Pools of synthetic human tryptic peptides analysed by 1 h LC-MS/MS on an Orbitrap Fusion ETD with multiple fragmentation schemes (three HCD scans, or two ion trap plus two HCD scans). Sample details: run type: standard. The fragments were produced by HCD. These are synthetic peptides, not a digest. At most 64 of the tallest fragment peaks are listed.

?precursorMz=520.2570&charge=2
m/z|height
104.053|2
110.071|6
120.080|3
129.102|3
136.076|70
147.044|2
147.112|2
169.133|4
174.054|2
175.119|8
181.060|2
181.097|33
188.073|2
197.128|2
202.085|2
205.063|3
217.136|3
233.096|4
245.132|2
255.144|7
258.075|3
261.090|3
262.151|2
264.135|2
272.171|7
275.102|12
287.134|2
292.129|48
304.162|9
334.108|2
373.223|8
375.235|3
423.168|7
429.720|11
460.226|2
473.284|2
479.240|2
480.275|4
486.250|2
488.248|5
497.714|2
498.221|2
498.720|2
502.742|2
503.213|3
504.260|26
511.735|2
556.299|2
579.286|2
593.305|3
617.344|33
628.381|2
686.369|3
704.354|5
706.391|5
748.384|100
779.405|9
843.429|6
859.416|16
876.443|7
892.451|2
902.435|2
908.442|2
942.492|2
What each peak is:
y1 +R: 175.119
y2 +P: 272.171
y3 +T: 373.223
y4 +M: 504.260
y5 +I: 617.344
y6 +M: 748.384
y7 +Q: 876.443
b2 +YQ: 292.129
b3 +M: 423.168
y2-17: 255.144
y4-18: 486.250
y7-17: 859.416
y7-18^2: 429.720
b2-17: 275.102
a2: 264.135
internal-MI-28: 217.136
internal-MT: 233.096
internal-MI: 245.132
M immonium: 104.053
Y immonium: 136.076
Leading candidate: YQMIMTPR
Conf.: secure, 99%
Could also be: none in contention
PTMs: none
Molecular formula: C45H74N12O12S2
Theoretical neutral mass: 1038.4991 Da
Precursor error: +0.4 ppm
Share of listed intensity explained: 70%
Stretches of unproven order: none